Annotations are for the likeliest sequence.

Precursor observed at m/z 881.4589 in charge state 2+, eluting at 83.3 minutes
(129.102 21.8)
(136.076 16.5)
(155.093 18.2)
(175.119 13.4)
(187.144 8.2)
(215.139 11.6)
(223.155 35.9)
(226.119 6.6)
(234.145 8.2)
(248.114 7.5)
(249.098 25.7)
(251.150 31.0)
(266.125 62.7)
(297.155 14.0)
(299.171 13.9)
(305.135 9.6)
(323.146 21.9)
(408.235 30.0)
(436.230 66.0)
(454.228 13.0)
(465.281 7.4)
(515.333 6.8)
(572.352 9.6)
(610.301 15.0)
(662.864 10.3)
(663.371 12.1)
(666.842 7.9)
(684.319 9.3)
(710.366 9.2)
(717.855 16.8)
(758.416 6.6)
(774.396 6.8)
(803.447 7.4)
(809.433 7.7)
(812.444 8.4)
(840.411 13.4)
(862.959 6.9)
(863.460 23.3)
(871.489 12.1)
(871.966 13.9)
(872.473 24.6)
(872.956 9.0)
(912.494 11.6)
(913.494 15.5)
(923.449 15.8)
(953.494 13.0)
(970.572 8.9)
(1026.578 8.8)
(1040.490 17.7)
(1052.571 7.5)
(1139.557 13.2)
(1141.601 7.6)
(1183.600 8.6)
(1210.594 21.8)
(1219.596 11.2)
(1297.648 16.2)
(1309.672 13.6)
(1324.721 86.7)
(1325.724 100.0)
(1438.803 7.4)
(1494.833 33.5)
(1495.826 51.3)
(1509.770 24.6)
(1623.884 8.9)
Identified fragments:
ion	m/z
y9	953.494
y10	1052.571
y11	1183.600
y12	1297.648
y13++	717.855
y14++	774.396
b2	215.139
b4	465.281
b6	710.366
b7	809.433
y1-H2O	129.102
a2	187.144
precursor-NH3++	872.956
immonium Y	136.076
Proposed peptides:
* TLIHNMVVGVTEGYTK (fairly high, 90%)
Chemical formula: C78H128N20O24S
Precursor mass error: -5.6 ppm
Cleavages seen: 6 of 15
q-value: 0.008
Measured neutral mass: 1760.903 Da
Residues whose order the peaks leave open: T1-L2, V8-K16
Further peaks fit a co-eluting peptide: HQGLPQEVLNENLLR, 2+, precursor 880.48. Ions: y1 175.119, b2 266.125, b3 323.146, b4 436.230, y4 515.333, y6 758.416, y8 970.572, y11 1324.721, y13 1494.833

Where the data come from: The peptides result from digestion with trypsin.